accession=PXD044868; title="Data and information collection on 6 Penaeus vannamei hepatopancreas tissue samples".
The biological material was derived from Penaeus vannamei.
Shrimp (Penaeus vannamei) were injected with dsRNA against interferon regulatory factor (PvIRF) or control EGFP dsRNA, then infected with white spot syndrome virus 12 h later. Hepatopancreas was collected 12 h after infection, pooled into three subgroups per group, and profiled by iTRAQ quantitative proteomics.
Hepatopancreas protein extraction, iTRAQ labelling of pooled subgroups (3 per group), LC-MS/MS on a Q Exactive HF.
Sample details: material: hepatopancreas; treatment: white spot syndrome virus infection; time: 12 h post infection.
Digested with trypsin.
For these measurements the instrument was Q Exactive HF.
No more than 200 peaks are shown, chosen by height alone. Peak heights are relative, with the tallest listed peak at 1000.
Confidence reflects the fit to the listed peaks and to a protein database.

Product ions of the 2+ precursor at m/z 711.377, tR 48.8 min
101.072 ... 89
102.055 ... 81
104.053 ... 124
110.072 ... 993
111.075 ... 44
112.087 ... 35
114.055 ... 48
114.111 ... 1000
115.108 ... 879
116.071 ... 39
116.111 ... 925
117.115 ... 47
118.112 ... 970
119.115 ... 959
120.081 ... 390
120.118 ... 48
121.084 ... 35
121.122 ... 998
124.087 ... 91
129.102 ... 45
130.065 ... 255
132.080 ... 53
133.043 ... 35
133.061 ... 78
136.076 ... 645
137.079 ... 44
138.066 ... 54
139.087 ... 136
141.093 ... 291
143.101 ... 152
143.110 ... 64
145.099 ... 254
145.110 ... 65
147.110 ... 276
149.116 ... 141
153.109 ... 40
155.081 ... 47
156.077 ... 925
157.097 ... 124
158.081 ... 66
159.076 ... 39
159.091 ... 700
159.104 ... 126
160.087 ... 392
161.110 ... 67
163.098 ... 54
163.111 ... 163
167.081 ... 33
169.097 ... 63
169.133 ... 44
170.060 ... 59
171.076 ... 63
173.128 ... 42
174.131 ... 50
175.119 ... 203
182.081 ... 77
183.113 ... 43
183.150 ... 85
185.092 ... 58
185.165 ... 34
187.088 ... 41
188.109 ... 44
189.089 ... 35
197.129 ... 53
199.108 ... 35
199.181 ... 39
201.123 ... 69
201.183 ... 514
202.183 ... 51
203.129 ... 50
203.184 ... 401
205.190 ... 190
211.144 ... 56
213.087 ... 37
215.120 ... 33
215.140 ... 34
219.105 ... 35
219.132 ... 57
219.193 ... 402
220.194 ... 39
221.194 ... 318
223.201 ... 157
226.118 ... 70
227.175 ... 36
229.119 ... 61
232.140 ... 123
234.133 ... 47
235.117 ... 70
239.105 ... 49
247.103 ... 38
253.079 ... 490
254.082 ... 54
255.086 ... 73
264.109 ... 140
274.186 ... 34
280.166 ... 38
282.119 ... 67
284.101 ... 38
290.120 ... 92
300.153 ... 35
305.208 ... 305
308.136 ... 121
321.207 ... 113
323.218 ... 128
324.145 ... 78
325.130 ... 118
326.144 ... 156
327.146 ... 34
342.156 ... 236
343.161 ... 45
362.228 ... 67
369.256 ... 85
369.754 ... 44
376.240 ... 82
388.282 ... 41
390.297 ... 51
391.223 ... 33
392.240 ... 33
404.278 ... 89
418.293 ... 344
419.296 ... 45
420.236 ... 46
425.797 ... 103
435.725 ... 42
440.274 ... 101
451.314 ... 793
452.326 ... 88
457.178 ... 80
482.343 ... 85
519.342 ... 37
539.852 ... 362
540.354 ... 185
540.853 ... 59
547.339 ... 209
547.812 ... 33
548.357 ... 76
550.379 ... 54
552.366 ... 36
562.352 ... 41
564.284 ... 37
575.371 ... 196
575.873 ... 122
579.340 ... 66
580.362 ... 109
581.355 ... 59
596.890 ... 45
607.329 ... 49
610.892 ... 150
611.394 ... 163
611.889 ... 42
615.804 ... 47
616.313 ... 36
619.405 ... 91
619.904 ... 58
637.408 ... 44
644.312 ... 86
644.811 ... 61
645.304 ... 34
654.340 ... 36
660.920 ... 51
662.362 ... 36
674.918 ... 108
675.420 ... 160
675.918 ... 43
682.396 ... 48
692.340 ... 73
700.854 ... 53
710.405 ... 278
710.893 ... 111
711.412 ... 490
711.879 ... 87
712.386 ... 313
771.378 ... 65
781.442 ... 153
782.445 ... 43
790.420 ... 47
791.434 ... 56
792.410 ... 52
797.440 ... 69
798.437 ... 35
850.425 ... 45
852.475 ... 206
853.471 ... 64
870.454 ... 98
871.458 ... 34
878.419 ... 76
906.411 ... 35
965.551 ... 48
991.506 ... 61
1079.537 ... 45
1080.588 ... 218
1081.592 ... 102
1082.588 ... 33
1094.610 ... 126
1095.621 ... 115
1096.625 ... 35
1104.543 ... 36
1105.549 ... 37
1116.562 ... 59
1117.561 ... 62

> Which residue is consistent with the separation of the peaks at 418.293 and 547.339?
Delta = 129.046; match: glutamate (E) (residue mass 129.043).

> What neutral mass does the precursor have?
1420.739 Da = 2 × (m/z − 1.00728).

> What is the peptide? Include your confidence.
(itraq8)-LEYAAIDWH
Probability: 99%

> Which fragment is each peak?
y1+ at 156.077, y2+ at 342.156, y3+ at 457.178, b1+ at 418.293, b2+ at 547.339, b4+ at 781.442, b5+ at 852.475, b6+ at 965.551, b7+ at 1080.588, y1-H2O+ at 138.066, y2-H2O+ at 324.145, a1+ at 390.297, a2+ at 519.342, internal AID at 300.153, imm(E) at 102.055, imm(H) at 110.072, imm(Y) at 136.076, imm(W) at 159.091, tag reporter at 114.111, tag reporter at 115.108, tag reporter at 116.111, tag reporter at 117.115, tag reporter at 118.112, tag reporter at 119.115, tag reporter at 120.118, tag reporter at 121.122, imm(H) iso1 at 111.075, imm(Y) iso1 at 137.079, y2+ iso1 at 343.161, b1+ iso1 at 419.296, b4+ iso1 at 782.445, b5+ iso1 at 853.471, b7+ iso1 at 1081.592, b7+ iso2 at 1082.588

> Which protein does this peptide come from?
Splicing factor 3A subunit 1 (C7M84_000843, A0A3R7MM10), residues 248 to 256.

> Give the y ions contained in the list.
y1, y2 and y3.

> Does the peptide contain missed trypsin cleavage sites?
No.